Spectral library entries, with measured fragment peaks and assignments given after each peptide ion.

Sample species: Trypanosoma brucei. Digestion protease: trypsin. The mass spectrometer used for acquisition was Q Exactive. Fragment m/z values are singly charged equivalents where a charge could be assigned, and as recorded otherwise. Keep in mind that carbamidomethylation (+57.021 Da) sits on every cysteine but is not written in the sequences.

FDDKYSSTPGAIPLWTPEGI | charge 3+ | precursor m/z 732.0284
110.072;3
112.990;2
120.081;24 <imm F>
129.102;6
130.065;18
130.086;4
132.102;24 <y1>
136.076;37 <imm Y>
143.118;33
147.113;2
155.081;11 <internal-PG>
157.133;10 <internal-AI-CO>
159.092;40 <imm W>
171.114;6 <y2-H2O>
175.120;2
183.149;19 <internal-IP-CO>
185.129;6 <internal-AI>
189.124;33 <y2>
199.108;35 <internal-TP>
201.124;6
211.145;28 <internal-IP>
215.103;2
226.119;24 <internal-PGA>
227.103;55 <internal-PE>
239.289;2
244.130;3 <internal-DK>
263.101;2 <b2>
271.109;3
272.167;2
284.124;26 <internal-PEG>
300.156;2 <y3-H2O>
302.615;2
311.208;10
316.725;3
318.166;3 <y3>
339.203;13 <internal-PGAI>
341.221;2
369.217;2
389.181;2
397.220;36 <internal-PLW>
415.219;100 <y4>
436.256;3 <internal-PGAIP>
454.245;3
480.258;14
498.272;36 <internal-PLWT>
504.633;2
516.268;17 <y5>
549.740;3 <b10 2+>
568.255;2
669.285;5 <b5>
682.309;3
756.315;3 <b6>
778.409;3
873.339;4
912.485;12 <y8>
944.397;17 <b8>
978.430;3
1010.424;3
1064.514;3
1169.495;11 <b11>
1249.763;3
1264.558;3
1282.583;3 <b12>
2208.312;3
Confidence in the match: near certain, 99%

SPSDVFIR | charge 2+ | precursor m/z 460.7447
101.072;2
102.055;4
103.055;4
104.053;2
110.072;8
112.088;4 <imm R-NH3>
115.087;3
116.071;3
120.081;100 <imm F>
129.066;2
129.103;12
130.087;3
136.076;20
141.103;2
143.118;2
147.113;7
157.098;33 <a2>
158.092;6 <y1-NH3>
159.077;2
167.082;16 <b2-H2O>
175.119;38 <y1>
180.102;2
183.113;6
185.092;28 <b2>
185.165;2
187.072;2
187.108;2
191.118;3
197.129;3
199.181;1
201.124;8
215.086;4
215.140;3
216.135;2
217.098;10
233.095;5
233.166;2
234.146;7
235.108;10
235.146;2
243.080;6
246.157;10
261.127;3
263.103;7
271.177;4 <y2-NH3>
288.203;6 <y2>
300.121;3 <internal-PSD>
302.137;2 <internal-SDV>
312.156;2
340.698;2
341.202;3
352.159;3
358.108;10
359.241;18
376.152;2
387.153;2 <b4>
397.210;10
401.151;2
406.206;11
416.263;2
418.247;1 <y3-NH3>
422.736;2
429.146;5
435.272;16 <y3>
439.231;3
472.325;16
480.247;4
501.332;3
505.273;7
534.341;29 <y4>
543.363;11
544.243;7
558.306;2
579.326;6
593.332;11
608.359;3
611.334;5
631.378;3
649.368;24 <y5>
657.328;8
658.397;20
660.378;2
678.393;3
701.331;6
708.359;18
716.462;3
718.385;6 <y6-H2O>
729.355;1
729.441;5
736.400;67 <y6>
746.383;4
762.473;4
772.354;17
800.398;5
833.454;30 <y7>
859.521;3
901.547;11
915.502;3
918.574;80
1044.544;6
Confidence in the match: near certain, 99%

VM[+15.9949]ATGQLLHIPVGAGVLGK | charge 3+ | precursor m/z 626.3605
101.071;2 <imm Q>
102.056;3
104.054;1 <imm M>
110.072;36 <imm H>
120.081;23
127.087;3
129.066;1 <internal-GA>
129.103;23 <y1-H2O>
130.066;7
130.087;9 <y1-NH3>
133.043;4
136.076;11
143.118;5 <internal-LG-CO>
147.113;13 <y1>
155.082;4
155.118;7
157.133;1
159.092;2
161.091;2
166.087;70
169.098;2
169.134;2
170.060;2
171.113;3 <internal-LG>
173.129;2
175.120;10
183.114;11 <b2-CH4SO>
185.165;2
186.088;2 <internal-GQ>
186.124;16 <y2-H2O>
187.088;3
187.108;2 <y2-NH3>
199.181;5 <internal-LL-CO>
201.124;2
204.135;16 <y2>
212.103;7
214.119;11
219.080;6 <internal-M[+15.9949]A>
219.149;2
223.156;4 <internal-LH-CO>
227.176;2 <internal-LL>
230.085;10
233.165;1
240.134;3
242.151;1 <internal-QL>
246.124;7
247.111;25 <b2>
251.151;5 <internal-LH>
254.150;3 <b3-CH4SO>
274.118;5
285.156;2 <internal-VGAG>
299.172;2 <internal-GQL>
313.187;2
317.218;12 <y3>
318.148;4 <b3>
325.188;3 <internal-PVGA>
364.235;2 <internal-LLH>
394.208;2
453.279;1
473.310;4 <y5>
481.280;8 <internal-PVGAGV>
549.309;6
594.363;6
601.369;17 <y7>
608.356;2
622.316;2
650.363;2
653.367;4
662.398;2
666.349;1
667.372;1 <b13 2+>
693.407;2
700.429;2 <y8>
717.355;2 <b7>
721.398;14
749.391;2
763.443;2
766.442;6 <b8-CH4SO>
797.484;7
797.490;100 <y9>
807.484;5 <y17-NH3 2+>
830.442;3 <b8>
834.489;14
851.447;2
868.433;4
890.004;3
903.506;11 <b9-CH4SO>
910.582;11 <y10>
911.572;3
927.548;3
937.475;12
938.462;7
967.507;14 <b9>
1036.539;11
1047.626;17 <y11>
1049.562;2
1160.705;7 <y12>
1371.900;3
1559.920;12 <y16>
1630.960;35 <y17>
Confidence in the match: near certain, 99%

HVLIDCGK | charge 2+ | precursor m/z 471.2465
101.071;5
102.056;14
110.072;100 <imm H>
112.087;5
116.071;3
120.081;8
127.086;3
129.066;4
129.103;83 <y1-H2O>
130.087;15 <y1-NH3>
133.043;7 <imm C(cam)>
136.076;15
138.066;6
143.118;3
147.113;22 <y1>
155.081;3
157.097;12
158.092;4
159.076;3
159.091;4
164.119;10
167.081;3
169.133;4
171.076;3
171.113;3
172.071;8
173.091;4
173.129;9
175.119;31
183.113;4
185.092;11
185.165;7 <internal-VL-CO>
186.124;5 <y2-H2O>
187.144;3
192.113;3
196.144;3
197.129;8
199.108;6
199.180;3 <internal-LI-CO>
200.139;3
201.124;7
204.134;12 <y2>
209.140;77 <a2>
213.087;3
213.159;5 <internal-VL>
215.138;3
216.133;4
218.151;5
225.122;3
226.118;3
227.103;6
227.175;3 <internal-LI>
230.634;3
232.139;4
237.135;43 <b2>
272.136;5
274.188;5
289.160;4
294.143;6
325.185;3
332.209;14 <b3-H2O>
339.165;3
350.219;6 <b3>
361.183;3
364.164;40 <y3>
388.231;14
461.201;3
461.710;4
462.269;11
463.216;6
479.192;27 <y4>
490.223;3
501.316;6
527.237;5
540.265;12
574.329;5
578.334;4 <b5>
587.280;20
588.348;18
592.276;15 <y5>
599.303;4
625.337;5
626.332;18
639.332;12
673.387;5
682.319;6
695.362;4
702.298;4
705.361;60 <y6>
723.351;6
737.359;3
738.385;6
754.366;3
755.376;20
766.402;4
794.385;8
804.429;22 <y7>
852.427;11
941.485;68 <precursor>
978.462;3
Confidence in the match: near certain, 99%